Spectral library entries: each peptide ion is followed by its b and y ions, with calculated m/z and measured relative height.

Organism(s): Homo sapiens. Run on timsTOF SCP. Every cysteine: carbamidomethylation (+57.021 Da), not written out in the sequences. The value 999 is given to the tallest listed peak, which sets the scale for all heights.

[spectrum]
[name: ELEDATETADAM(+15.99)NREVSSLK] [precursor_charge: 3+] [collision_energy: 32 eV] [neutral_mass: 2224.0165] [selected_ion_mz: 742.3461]
|MZ|Intensity|ion|
|-----|-----|-----|
|243.134|703|b2|
|260.197|462|y2|
|434.261|672|y4|
|487.203|290|b4|
|558.241|635|b5|
|575.798|518|y10++|
|633.311|851|y11++|
|659.288|185|b6|
|668.830|197|y12++|
|719.354|604|y13++|
|783.875|617|y14++|
|834.399|999|y15++|
|869.917|537|y16++|
|927.431|345|y17++|
|960.416|240|b9|
|991.952|549|y18++|

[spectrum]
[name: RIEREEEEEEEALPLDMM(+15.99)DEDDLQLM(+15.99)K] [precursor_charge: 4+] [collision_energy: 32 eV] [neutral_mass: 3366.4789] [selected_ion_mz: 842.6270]
|MZ|Intensity|ion|
|-----|-----|-----|
|294.148|406|y2|
|407.214|999|b6++|
|407.232|618|y3|
|535.291|576|y4|
|635.271|923|y10++|
|648.375|466|y5|
|700.791|940|y11++|
|758.304|906|y12++|
|821.881|745|b13++|
|863.373|576|y14++|
|878.429|76|y7|
|926.950|754|b15++|
|984.463|686|b16++|
|1007.471|390|y8|
|1049.984|779|b17++|
|1122.498|669|y9|
|1123.501|559|b18++|

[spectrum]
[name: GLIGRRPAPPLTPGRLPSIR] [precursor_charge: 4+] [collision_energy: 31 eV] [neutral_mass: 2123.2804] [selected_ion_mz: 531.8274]
|MZ|Intensity|ion|
|-----|-----|-----|
|284.197|473|b3|
|288.203|467|y2|
|375.235|344|y3|
|399.751|537|y7++|
|411.259|612|b8++|
|448.277|999|y8++|
|472.288|424|y4|
|497.319|134|b5|
|555.343|758|y10++|
|564.854|532|b11++|
|585.372|559|y5|
|603.870|435|y11++|
|615.378|274|b12++|
|652.396|596|y12++|
|653.421|500|b6|
|692.415|510|b14++|
|736.441|553|y14++|

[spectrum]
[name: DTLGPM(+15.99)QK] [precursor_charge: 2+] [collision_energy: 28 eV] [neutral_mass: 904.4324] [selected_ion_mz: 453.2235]
|MZ|Intensity|ion|
|-----|-----|-----|
|217.082|518|b2|
|275.171|829|y2|
|422.207|999|y3|
|519.260|799|y4|
|576.281|548|y5|
|689.365|555|y6|

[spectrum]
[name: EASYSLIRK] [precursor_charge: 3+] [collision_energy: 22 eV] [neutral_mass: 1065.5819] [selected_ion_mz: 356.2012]
|MZ|Intensity|ion|
|-----|-----|-----|
|416.298|906|y3|
|529.382|803|y4|
|616.414|719|y5|
|779.477|999|y6|
|866.509|430|y7|

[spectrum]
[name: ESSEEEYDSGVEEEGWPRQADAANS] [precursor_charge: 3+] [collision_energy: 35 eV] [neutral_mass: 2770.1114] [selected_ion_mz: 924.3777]
|MZ|Intensity|ion|
|-----|-----|-----|
|362.167|872|y4|
|465.225|619|y9++|
|562.199|428|b5|
|691.242|484|b6|
|715.818|714|y13++|
|854.305|214|b7|
|901.901|761|y17++|
|929.444|285|y9|
|1048.422|999|b18++|
|1056.364|357|b9|
|1105.467|658|y20++|
|1113.385|317|b10|
|1172.544|182|y11|
|1276.520|484|b23++|

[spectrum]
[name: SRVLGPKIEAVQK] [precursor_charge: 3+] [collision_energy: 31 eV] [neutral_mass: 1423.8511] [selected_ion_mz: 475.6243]
|MZ|Intensity|ion|
|-----|-----|-----|
|244.140|145|b2|
|275.171|191|y2|
|343.209|121|b3|
|374.240|111|y3|
|426.277|189|b8++|
|445.277|197|y4|
|456.293|400|b4|
|456.779|227|y8++|
|485.290|227|y9++|
|490.798|225|b9++|
|513.314|999|b5|
|526.317|229|b10++|
|574.320|195|y5|
|575.851|66|b11++|
|610.367|332|b6|
|687.404|300|y6|
|738.462|338|b7|
|815.499|105|y7|
|851.546|127|b8|
|912.551|135|y8|
|1051.626|18|b10|
|1150.694|44|b11|

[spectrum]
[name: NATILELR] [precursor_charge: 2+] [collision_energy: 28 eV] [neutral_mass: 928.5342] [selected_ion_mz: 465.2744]
|MZ|Intensity|ion|
|-----|-----|-----|
|287.135|333|b3|
|288.203|467|y2|
|400.219|426|b4|
|417.246|569|y3|
|530.330|999|y4|
|643.414|509|y5|
|744.461|995|y6|
|815.499|356|y7|

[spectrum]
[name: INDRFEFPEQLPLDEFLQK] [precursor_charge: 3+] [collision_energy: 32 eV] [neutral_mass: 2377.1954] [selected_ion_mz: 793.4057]
|MZ|Intensity|ion|
|-----|-----|-----|
|461.725|347|b7++|
|495.269|423|y8++|
|499.262|333|b4|
|535.324|375|y4|
|574.772|444|b9++|
|638.801|999|b10++|
|664.366|302|y5|
|695.344|278|b11++|
|728.888|281|y12++|
|743.870|368|b12++|
|779.393|177|y6|
|800.412|409|b13++|
|922.442|125|b7|
|922.447|236|b15++|
|989.530|503|y8|
|1076.042|531|y17++|
|1102.614|229|y9|
|1276.596|295|b10|
|1389.680|316|b11|

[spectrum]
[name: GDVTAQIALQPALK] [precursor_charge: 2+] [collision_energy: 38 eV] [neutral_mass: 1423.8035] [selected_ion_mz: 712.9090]
|MZ|Intensity|ion|
|-----|-----|-----|
|260.197|275|y2|
|272.124|196|b3|
|331.234|172|y3|
|373.172|319|b4|
|428.287|999|y4|
|444.209|328|b5|
|556.345|331|y5|
|572.267|284|b6|
|669.429|345|y6|
|685.352|284|b7|
|740.466|834|y7|
|756.389|147|b8|
|853.551|207|y8|
|869.473|182|b9|
|981.609|463|y9|
|997.531|58|b10|
|1052.646|121|y10|
|1153.694|23|y11|